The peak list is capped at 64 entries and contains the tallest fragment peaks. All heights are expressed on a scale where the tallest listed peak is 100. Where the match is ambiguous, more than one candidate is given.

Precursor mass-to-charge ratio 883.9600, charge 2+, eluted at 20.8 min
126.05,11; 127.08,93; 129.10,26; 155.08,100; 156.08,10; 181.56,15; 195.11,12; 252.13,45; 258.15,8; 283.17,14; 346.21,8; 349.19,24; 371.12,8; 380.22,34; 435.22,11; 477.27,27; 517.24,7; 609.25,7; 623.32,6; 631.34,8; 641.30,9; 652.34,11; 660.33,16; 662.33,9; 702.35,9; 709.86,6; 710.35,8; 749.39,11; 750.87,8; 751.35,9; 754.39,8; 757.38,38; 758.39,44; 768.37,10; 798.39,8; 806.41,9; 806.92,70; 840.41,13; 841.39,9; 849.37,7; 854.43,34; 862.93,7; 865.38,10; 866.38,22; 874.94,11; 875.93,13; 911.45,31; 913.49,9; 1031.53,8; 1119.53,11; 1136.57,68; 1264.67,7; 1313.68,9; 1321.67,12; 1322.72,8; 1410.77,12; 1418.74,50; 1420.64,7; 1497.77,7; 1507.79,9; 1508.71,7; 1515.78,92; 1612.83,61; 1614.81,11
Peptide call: GPPPPGKPQGPPPQGGSKS [99%]
Elemental formula: C78H123N23O24
Theoretical neutral mass: 1765.9111 Da
Bonds covered: 11 of 18
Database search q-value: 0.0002
Peak labels:
155.08,b2
127.08,a2
1515.78,y16
806.92,y17^2
1136.57,y12
1612.83,y17
1418.74,y15
252.13,b3
758.39,y16^2
757.38,y8
854.43,y9
911.45,y10
349.19,b4
660.33,y7
283.17,internal-PGK
195.11,internal-PP
1321.67,y14
874.94,prec-H2O^2
1119.53,y12-NH3
435.22,y5
749.39,y16-H2O^2
652.34,y14-H2O^2
913.49,b10
1264.67,y13
1497.77,y16-H2O
709.86,y15^2

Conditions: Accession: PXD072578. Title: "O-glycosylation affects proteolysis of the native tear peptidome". Sample source (organism): Homo sapiens. Sample conditions: material: tear fluid; extract: endogenous peptides (10 kDa filtrate). Take into account that no protease digestion was applied to these peptides. Mass spectrometer Orbitrap Eclipse, fragmentation HCD.